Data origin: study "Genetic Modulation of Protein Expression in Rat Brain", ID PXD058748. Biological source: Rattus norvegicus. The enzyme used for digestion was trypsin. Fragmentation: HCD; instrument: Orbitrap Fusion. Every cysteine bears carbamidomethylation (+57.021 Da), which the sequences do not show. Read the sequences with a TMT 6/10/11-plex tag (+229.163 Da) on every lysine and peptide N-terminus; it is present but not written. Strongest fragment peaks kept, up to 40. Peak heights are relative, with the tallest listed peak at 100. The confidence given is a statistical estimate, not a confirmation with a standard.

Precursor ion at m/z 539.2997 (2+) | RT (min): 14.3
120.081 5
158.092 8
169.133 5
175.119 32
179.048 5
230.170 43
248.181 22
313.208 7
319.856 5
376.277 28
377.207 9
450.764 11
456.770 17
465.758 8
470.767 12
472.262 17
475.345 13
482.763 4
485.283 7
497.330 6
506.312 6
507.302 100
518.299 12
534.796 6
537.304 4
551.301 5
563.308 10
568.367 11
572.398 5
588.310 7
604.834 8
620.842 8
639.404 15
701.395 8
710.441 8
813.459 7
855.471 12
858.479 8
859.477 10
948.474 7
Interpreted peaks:
| m/z | ion |
|---|---|
| 158.092 | y1-NH3 |
| 175.119 | y1 |
| 230.170 | tag ion |
| 377.207 | b1 |
| 497.330 | b3-CH4SO |
| 507.302 | p-CH4SO^2 |
| 568.367 | b4-CH4SO |
| 588.310 | y6 |
| 639.404 | b5-CH4SO |
| 701.395 | y7 |
| 710.441 | b6-CH4SO |
Assignment: M[Oxidation]LAAAAER
Confidence: 90%
Lower-ranked matches: none close
Elemental formula: C42[13C]4H81N12[15N]O14S | Calculated mass: 1076.5851 Da | Precursor mass error: -0.3 ppm | Explained intensity: 47% | Bonds covered: 3 of 7 | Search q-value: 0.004 | Source protein: E3 ubiquitin-protein ligase AMFR (Amfr, A0A0G2K437) | Protein's organism: Rattus norvegicus | Neutral mass: 1076.585 Da